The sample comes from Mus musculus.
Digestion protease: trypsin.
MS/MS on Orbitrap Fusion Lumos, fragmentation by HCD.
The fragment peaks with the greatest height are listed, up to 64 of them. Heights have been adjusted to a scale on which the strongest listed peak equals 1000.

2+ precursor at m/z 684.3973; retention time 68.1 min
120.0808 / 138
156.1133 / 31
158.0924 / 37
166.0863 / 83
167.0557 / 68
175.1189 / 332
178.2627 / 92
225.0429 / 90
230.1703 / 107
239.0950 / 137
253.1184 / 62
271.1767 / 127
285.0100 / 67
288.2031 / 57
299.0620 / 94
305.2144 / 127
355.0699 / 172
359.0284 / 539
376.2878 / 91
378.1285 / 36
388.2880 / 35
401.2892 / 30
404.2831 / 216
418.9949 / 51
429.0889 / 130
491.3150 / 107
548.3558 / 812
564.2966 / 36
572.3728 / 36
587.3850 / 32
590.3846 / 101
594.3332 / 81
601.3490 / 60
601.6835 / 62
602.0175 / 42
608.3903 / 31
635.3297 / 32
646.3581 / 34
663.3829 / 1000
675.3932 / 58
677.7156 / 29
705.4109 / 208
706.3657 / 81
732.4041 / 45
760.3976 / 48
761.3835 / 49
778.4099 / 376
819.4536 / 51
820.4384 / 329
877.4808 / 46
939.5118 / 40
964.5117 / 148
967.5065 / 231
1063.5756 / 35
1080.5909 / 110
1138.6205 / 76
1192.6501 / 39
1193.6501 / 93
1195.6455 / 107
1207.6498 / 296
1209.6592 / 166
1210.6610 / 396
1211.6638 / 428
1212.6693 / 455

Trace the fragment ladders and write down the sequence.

At charge 2+, a precursor m/z of 684.3973 gives a neutral mass of 1366.780 Da.

y series, read from the C-terminus, starting from water plus a proton (19.018):
y1 175.1189: +156.1011 = R
y2 288.2031: +113.0842 = L/I
y3 401.2892: +113.0861 = L/I
y4 548.3558: +147.0666 = F
y5 663.3829: +115.0271 = D
y6 778.4099: +115.0270 = tentatively D
y7 877.4808: +99.0709 = V
y8 964.5117: +87.0309 = S
Last y ion to whole peptide (MH+): 403.28 = V with the terminal +304.21

With a proton (1.007) as the starting point, the b ladder from the N-terminus reads:
b1 404.2831: +403.2758 = V with the terminal +304.21
b2 491.3150: +87.0319 = S
b3 590.3846: +99.0696 = V
b4 705.4109: +115.0263 = tentatively D
b5 820.4384: +115.0275 = D
b6 967.5065: +147.0681 = F
b7 1080.5909: +113.0844 = L/I
Last b ion to whole peptide (MH+, less water): 269.19 = a mass that would fit L/I + R

That gives [+304.2071]-VSV<gap 115.0263>DFLLR; these steps do not settle the rest. L is written for L/I.

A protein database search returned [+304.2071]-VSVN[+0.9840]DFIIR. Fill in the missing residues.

The gap of 115.0263 is N[+0.9840], calculated 115.027.
Calculated mass 1366.778 Da; observed 1366.780 Da.

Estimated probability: 99%
Explained peaks:
175.1189	y1
288.2031	y2
401.2892	y3
548.3558	y4
663.3829	y5
778.4099	y6
877.4808	y7
964.5117	y8
404.2831	b1
491.3150	b2
590.3846	b3
705.4109	b4
820.4384	b5
967.5065	b6
1080.5909	b7
158.0924	y1-NH3
271.1767	y2-NH3
646.3581	y5-NH3
760.3976	y6-H2O
761.3835	y6-NH3
572.3728	b3-H2O
376.2878	a1
939.5118	a6
675.3932	parent-H2O^2+
378.1285	int. N[+0.9840]DF
120.0808	immonium F
305.2144	cleaved tag